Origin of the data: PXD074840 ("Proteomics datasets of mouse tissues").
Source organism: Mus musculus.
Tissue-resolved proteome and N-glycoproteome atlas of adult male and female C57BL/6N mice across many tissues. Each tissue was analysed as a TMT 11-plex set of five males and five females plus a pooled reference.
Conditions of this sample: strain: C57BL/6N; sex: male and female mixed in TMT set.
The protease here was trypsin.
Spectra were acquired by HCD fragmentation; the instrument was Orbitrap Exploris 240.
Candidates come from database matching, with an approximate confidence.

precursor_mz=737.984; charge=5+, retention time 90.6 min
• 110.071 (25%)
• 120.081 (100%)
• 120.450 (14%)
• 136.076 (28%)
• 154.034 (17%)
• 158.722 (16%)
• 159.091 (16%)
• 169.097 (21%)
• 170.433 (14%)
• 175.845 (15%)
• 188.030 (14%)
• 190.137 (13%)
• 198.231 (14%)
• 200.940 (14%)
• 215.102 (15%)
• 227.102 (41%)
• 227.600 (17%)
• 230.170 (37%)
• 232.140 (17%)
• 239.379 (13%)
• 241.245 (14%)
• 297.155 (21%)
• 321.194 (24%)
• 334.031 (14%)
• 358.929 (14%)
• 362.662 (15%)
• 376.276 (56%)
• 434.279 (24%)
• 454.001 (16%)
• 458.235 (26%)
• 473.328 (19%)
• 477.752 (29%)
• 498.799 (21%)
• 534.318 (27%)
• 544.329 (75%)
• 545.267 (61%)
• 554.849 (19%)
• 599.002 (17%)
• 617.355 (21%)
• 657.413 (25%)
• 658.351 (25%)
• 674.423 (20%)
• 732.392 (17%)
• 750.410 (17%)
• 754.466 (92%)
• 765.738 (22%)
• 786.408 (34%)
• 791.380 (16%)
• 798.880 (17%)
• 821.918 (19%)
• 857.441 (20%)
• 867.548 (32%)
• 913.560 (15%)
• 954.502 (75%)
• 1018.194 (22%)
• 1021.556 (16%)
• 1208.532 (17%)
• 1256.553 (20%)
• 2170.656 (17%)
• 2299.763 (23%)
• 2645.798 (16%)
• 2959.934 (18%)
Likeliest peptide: [TMT6plex]-AATAPLLEAVDNLSAFASNPEFSSVPAQISPEGR
Est. probability: 90%
PTMs: a TMT 6/10/11-plex tag on the N-terminus
Formula: C160[13C]4H258N41[15N]O54
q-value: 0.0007
Protein match: Talin-1 (Tln1, P26039)
Protein positions: 1560-1593
Organism: Mus musculus
Observed mass: 3684.884 Da
Stretches of unproven order: A1-A4, P5-L6, E8-V25, P31-E32, G33-R34
Interpreted peaks: Imm-F = 120.081, whole tag = 230.170, y2 = 232.140, internal PAQ = 297.155, y4 = 458.235, y9^2 = 477.752, b4 = 544.329, y5 = 545.267, y6 = 658.351, b6 = 754.466, y7 = 786.408, y8 = 857.441, b7 = 867.548, y9 = 954.502